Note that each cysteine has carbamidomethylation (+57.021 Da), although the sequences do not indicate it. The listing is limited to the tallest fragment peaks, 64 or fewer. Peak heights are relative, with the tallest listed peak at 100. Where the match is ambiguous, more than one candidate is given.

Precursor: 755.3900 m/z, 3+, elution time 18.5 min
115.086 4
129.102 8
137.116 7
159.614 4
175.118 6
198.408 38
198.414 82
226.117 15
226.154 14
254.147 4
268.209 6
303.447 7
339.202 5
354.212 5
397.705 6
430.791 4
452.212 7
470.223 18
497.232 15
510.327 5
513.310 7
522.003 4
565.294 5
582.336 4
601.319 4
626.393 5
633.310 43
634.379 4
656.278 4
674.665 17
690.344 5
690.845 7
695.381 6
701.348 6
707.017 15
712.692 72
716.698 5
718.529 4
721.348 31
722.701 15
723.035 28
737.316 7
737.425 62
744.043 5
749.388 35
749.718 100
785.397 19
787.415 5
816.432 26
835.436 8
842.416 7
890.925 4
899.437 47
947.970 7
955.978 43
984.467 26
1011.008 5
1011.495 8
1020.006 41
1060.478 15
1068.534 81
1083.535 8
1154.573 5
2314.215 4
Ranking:
1) KPQLNNKPQRPSQN(deam)GCQIR (0.95)
Modifications: deamidation on N14; Elemental formula: C93H158N34O30S; Calculated monoisotopic mass: 2263.1604 Da; Mass error: -5.4 ppm; Backbone bonds with an ion: 10 of 18; Source protein: Paired amphipathic helix protein Sin3a (SIN3A, Q96ST3); Observed mass: 2263.148 Da
Explained peaks:
175.118	y1+
633.310	y5+
1060.478	y9+
721.348	y12++
785.397	y13++
842.416	y14++
899.437	y15++
955.978	y16++
1020.006	y17++
1068.534	y18++
712.692	y18+++
226.154	b2+
354.212	b3+
695.381	b6+
816.432	b14++
890.925	y15-NH3++
1011.008	y17-H2O++
1011.495	y17-NH3++
749.388	precursor-H2O+++
749.718	precursor-NH3+++
226.117	int. PQ
339.202	int. PQL

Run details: Sample origin: Homo sapiens. Sample details: strain: HEK293; material: cells; method: SILAC labelling; fraction: 10. Digested with trypsin. Fragmentation used: HCD.